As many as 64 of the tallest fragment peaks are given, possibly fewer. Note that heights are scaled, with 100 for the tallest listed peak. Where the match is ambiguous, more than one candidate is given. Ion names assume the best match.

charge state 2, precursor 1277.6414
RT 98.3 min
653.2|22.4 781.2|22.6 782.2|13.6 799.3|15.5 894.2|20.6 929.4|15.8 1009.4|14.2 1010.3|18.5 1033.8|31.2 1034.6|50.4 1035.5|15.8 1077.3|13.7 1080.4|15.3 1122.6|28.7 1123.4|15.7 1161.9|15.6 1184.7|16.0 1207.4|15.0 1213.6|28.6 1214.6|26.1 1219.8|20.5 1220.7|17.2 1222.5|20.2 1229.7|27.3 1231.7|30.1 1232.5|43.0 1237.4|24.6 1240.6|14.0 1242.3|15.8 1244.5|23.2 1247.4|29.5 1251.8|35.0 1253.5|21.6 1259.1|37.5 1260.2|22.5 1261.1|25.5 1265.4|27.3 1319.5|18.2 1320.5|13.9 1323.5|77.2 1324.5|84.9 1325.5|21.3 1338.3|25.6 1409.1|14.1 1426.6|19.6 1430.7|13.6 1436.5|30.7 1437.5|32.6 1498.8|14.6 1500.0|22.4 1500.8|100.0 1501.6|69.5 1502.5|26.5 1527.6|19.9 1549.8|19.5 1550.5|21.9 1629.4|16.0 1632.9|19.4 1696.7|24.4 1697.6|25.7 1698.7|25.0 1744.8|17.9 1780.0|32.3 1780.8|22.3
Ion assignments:
| m/z | ion |
|---|---|
| 1323.5 | y(12) |
| 1437.5 | y(13) 13C |
| 1033.8 | y(18)^2 |
| 1436.5 | y(13) |
| 1231.7 | b(11) |
| 1122.6 | y(10) |
| 1213.6 | b(11)-H2O |
| 1214.6 | b(11)-H2O 13C |
| 1697.6 | y(15) 13C |
| 1696.7 | y(15) |
| 781.2 | y(7) |
| 653.2 | y(5) |
| 894.2 | y(8) |
| 1527.6 | b(14)-H2O |
| 1549.8 | y(14) |
| 1123.4 | y(10) 13C |
| 1009.4 | y(9) |
| 782.2 | y(7) 13C |
Sequence: TGVTEPC[+57.0215]IFLISNLDLGAFDFPK - 90%
Share of listed intensity explained: 29% | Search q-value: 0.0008 | Order taken from the database: T1-E5, P6-I8, S12-N13, G17-A18, F19-K23

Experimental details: Proteins were digested with trypsin. The technique used to fragment the peptides was CID. Low-resolution MS/MS; allow 0.5 m/z on fragment masses.